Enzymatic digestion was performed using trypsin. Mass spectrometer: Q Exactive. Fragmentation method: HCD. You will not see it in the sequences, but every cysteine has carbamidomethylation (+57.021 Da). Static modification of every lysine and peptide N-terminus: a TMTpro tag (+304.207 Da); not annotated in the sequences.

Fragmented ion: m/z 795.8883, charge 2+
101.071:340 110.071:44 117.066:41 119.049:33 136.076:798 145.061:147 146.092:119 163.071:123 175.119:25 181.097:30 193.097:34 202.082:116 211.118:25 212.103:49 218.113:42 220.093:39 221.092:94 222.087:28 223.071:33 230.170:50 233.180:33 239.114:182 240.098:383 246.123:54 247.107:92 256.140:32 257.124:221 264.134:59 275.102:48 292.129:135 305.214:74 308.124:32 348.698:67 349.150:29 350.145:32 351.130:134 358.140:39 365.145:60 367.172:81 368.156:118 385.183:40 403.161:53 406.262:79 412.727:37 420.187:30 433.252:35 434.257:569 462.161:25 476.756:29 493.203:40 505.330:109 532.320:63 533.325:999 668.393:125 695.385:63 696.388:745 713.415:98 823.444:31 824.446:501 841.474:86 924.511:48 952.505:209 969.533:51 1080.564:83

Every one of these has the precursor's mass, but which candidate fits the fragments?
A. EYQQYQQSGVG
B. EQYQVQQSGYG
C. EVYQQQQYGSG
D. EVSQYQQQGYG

Answer: C
Matched b and y ion counts: 1 for A, 3 for B, 8 for C and 2 for D.

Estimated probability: 0.99
Identified fragments: imm Q 101.071, imm Y 136.076, y2-H2O 145.061, y2 163.071, internal-YG-CO 193.097, y3-H2O 202.082, y3 220.093, internal-YG 221.092, internal-QQ 257.124, internal-YQ-CO 264.134, internal-YQ 292.129, tag ion 305.214, internal-YGS 308.124, internal-QYG 349.150, y4-H2O 365.145, internal-QQQ 385.183, a1 406.262, internal-YQQ 420.187, b1 434.257, y5-H2O 493.203, a2 505.330, b2 533.325, a3 668.393, b3 696.388, b4 824.446, a5 924.511, b5 952.505, b6 1080.564